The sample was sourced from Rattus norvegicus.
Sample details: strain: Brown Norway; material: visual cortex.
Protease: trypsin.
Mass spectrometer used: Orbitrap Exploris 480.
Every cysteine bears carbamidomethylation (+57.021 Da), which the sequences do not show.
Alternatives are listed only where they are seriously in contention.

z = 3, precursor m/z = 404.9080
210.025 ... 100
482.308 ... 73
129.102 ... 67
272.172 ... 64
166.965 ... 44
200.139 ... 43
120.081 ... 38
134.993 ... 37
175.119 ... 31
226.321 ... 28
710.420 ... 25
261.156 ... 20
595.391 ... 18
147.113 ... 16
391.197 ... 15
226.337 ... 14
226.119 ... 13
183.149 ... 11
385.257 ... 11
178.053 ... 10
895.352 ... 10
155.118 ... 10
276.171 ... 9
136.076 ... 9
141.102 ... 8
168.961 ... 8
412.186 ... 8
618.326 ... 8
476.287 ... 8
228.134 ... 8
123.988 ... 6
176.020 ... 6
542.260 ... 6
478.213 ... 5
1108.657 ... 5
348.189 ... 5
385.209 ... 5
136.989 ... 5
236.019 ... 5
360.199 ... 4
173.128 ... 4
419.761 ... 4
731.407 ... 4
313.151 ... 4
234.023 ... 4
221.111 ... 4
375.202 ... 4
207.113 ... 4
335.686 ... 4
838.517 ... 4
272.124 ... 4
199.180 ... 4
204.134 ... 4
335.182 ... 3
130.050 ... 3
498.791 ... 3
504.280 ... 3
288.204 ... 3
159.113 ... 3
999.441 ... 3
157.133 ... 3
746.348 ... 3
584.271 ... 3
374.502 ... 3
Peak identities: 175.119 -> y1, 272.172 -> y2, 385.257 -> y3, 482.308 -> y4, 595.391 -> y5, 710.420 -> y6, 838.517 -> y7, 419.761 -> y7(2+), 228.134 -> b2, 375.202 -> b3, 618.326 -> b5, 731.407 -> b6, 200.139 -> a2, 391.197 -> int(FKD), 504.280 -> int(IFKD), 120.081 -> Imm-F
Putative peptide: NIFKDLPLPR
Estimated confidence: very high, 99%
Mods: none
Error: -0.4 ppm
Cleavages seen: 8 of 9
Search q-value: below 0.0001
Taxon: Rattus norvegicus
Precursor neutral mass: 1211.702 Da